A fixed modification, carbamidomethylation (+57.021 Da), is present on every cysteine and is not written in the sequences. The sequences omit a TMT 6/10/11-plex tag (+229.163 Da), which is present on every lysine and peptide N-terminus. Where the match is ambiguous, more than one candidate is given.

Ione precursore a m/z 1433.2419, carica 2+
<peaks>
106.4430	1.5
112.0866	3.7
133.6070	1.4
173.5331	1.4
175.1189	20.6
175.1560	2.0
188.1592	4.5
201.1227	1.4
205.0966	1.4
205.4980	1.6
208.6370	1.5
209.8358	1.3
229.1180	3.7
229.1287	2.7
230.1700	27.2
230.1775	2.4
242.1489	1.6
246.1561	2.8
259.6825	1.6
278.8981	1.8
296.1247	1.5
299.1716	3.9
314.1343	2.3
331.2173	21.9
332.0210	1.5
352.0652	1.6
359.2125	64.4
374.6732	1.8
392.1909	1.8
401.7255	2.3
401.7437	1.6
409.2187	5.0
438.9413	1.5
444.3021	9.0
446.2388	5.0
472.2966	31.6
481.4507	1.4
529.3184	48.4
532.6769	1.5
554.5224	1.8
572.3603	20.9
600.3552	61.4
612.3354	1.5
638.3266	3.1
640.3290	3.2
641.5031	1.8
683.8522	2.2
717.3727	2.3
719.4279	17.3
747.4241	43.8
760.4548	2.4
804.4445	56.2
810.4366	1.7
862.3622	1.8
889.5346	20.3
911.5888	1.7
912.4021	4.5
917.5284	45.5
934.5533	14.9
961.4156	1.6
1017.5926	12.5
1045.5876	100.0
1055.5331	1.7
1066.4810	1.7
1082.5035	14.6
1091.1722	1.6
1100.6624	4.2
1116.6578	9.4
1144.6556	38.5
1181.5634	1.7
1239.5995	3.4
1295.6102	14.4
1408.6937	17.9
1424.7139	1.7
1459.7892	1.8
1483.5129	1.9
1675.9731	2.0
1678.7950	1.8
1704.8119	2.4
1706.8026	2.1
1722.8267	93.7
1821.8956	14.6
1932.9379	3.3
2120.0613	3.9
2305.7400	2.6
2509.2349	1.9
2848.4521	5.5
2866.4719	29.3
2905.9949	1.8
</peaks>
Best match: ELGAFGLQVPSELGGVGLCNTQYAR [0.99]
Mods: only the fixed ones
Molecular formula: C123[13C]4H202N33[15N]O39S
Error: -0.0 ppm
Share of listed intensity explained: 74%
Bond coverage: 18 of 24
Species: Homo sapiens
Neutral mass: 2864.469 Da
Order taken from the database: P10-E12, G17-L18, C19-N20, T21-Q22
Identified fragments: y1 (175.1189), y2 (246.1561), y3 (409.2187), y5 (638.3266), y7 (912.4021), y9 (1082.5035), y10 (1181.5634), y12 (1295.6102), y13 (1408.6937), b1 (359.2125), b2 (472.2966), b3 (529.3184), b4 (600.3552), b5 (747.4241), b6 (804.4445), b7 (917.5284), b8 (1045.5876), b9 (1144.6556), y2-NH3 (229.1287), y3-NH3 (392.1909), y16-NH3 (1704.8119), a1 (331.2173), a2 (444.3021), a4 (572.3603), a5 (719.4279), a7 (889.5346), a8 (1017.5926), a9 (1116.6578), int FG (205.0966), int LQ (242.1489), int PSE-H2O (296.1247), int GLQ (299.1716), int PSE (314.1343), int FGLQ (446.2388), immonium R-NH3 (112.0866), tag ion (230.1700)

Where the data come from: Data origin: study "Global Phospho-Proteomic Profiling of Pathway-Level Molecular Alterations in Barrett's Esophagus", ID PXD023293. The origin of the sample is Homo sapiens. Experimental condition: material: esophageal biopsy; multiplexed: Barrett's esophagus, paired adjacent normal and non-Barrett's control biopsies. Digested with trypsin. Spectrometer: Q Exactive HF-X. These are deconvoluted peaks, so an ion of higher charge, the precursor included, can appear at its 1+ m/z.